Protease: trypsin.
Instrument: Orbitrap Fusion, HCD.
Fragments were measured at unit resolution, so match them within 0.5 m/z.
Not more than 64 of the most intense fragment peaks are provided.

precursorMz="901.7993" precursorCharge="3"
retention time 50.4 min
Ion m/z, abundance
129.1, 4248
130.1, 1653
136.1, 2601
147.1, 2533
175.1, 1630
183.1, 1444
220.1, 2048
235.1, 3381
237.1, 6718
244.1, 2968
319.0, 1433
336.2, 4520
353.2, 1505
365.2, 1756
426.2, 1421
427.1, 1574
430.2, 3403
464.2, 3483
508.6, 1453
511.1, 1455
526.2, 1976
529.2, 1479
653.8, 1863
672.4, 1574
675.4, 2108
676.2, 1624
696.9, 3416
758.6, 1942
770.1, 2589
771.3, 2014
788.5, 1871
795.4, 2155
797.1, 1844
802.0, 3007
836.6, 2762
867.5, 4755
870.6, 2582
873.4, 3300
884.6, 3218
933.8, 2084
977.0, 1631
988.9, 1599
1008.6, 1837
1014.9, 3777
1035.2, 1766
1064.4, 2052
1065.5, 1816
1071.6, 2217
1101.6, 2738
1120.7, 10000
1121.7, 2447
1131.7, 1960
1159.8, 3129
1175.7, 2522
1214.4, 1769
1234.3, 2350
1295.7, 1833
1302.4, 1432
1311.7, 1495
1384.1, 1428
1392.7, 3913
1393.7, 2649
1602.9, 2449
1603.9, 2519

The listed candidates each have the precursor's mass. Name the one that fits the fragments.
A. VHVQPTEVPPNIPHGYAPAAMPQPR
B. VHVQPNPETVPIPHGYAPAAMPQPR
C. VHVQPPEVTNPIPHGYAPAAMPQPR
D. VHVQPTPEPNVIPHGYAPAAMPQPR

B; VHVQPNPETVPIPHGYAPAAMPQPR.

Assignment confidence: 99%
Identified fragments: 136.1 = immonium Y, 175.1 = y1, 237.1 = b2, 336.2 = b3, 464.2 = b4, 675.4 = b6, 696.9 = y13++, 802.0 = y15++ or b15++, 867.5 = y8, 873.4 = a8, 1014.9 = y19++, 1101.6 = y10 or b10, 1120.7 = y21++, 1175.7 = y22-H2O++, 1234.3 = y23++, 1295.7 = y12, 1311.7 = b12, 1392.7 = y13, 1393.7 = y13 13C, 1602.9 = y15 or b15